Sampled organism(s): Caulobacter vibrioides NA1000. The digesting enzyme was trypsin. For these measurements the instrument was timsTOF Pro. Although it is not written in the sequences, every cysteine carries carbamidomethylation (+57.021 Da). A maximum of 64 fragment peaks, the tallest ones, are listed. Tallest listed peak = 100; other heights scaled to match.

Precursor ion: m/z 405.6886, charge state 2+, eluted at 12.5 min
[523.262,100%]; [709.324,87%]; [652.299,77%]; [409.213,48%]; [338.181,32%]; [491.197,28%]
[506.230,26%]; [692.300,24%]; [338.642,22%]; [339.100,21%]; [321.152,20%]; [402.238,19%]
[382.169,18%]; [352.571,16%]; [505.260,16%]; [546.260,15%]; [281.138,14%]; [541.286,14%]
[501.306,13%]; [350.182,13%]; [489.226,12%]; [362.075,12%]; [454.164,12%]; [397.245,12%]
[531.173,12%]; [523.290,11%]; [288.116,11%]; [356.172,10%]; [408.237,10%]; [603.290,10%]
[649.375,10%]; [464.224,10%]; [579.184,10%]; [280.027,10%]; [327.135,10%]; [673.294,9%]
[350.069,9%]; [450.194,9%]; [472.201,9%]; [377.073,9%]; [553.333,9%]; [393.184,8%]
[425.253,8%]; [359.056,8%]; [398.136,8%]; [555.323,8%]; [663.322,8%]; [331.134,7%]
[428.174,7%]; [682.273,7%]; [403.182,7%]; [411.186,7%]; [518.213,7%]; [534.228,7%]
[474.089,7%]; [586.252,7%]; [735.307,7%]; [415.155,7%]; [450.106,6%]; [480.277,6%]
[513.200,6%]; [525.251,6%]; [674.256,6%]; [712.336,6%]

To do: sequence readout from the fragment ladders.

Precursor: m/z 405.6886; charge: 2+; neutral mass: 809.363 Da.

y series, read from the C-terminus, beginning at water plus a proton (19.018):
y2 338.181: +319.163 = a gap that may be R + Y (this step gives no order)
y3 409.213: +71.032 = A
y4 523.262: +114.049 = N
y5 652.299: +129.037 = E
y6 709.324: +57.025 = G
From the end of the y ladder to the whole peptide (MH+): 101.05 = T

Together the steps give TGENA[319.163 Da], with each open stretch written as its mass.

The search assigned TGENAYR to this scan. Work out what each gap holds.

YR weighs 319.164, for the gap of 319.163.
Calculated mass 809.367 Da; observed 809.363 Da.

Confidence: 98%
Identified fragments: b3 at 288.116 | y2-NH3 at 321.152 | y2 at 338.181 | y3 at 409.213 | y4-NH3 at 506.230 | y4 at 523.262 | y5 at 652.299 | y6-NH3 at 692.300 | y6 at 709.324